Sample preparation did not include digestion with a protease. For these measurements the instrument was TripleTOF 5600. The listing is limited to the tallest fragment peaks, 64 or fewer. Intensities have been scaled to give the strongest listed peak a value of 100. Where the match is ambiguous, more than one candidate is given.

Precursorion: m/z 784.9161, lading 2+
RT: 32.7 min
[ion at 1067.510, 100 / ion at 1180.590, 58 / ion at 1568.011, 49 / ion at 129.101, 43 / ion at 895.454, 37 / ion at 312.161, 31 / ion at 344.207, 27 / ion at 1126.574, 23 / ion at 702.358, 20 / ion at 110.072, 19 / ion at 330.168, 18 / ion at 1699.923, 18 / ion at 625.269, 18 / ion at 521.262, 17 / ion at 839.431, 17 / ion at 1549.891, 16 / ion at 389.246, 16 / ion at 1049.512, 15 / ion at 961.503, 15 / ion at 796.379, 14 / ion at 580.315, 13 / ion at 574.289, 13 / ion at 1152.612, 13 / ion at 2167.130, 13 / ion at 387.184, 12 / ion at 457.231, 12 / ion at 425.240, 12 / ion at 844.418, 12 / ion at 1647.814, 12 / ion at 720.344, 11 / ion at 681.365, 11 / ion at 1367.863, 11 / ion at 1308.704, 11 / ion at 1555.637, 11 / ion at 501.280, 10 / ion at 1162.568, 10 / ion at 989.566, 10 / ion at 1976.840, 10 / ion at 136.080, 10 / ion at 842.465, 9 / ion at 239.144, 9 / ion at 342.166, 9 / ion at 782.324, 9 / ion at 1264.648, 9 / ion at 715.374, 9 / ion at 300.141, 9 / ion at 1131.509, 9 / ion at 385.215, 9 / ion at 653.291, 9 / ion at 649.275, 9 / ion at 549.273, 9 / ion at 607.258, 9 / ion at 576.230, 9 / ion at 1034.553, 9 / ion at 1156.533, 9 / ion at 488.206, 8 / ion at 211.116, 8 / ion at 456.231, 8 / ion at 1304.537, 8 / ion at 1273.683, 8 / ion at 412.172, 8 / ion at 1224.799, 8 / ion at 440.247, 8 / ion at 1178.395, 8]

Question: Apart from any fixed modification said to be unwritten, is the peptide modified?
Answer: Yes. Present: acetylation on the N-terminus.

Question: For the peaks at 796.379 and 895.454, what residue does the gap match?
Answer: The spacing of 99.075 matches valine (V), whose residue mass is 99.068.

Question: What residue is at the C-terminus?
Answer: Glutamate, i.e. E.

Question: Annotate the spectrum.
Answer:
110.072: imm(H)
211.116: b2-H2O
312.161: b3-H2O
330.168: b3
385.215: internal-VGDI
389.246: y3
425.240: b4-H2O
580.315: b5
681.365: b6
796.379: b7
895.454: b8
1049.512: b10-H2O
1067.510: b10
1126.574: y10
1152.612: a11
1162.568: b11-H2O
1180.590: b11
1308.704: b12

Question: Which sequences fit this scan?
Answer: (ac)-SVTLHTDVGDIKIE - 0.99

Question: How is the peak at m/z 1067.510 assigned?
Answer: Ion: b10. m/z: 1067.510. Corresponds to the first 10 residues (SVTLHTDVGD), charge 1+.

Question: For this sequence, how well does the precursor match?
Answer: Since the calculated m/z is 784.9120, the error works out to +5.3 ppm.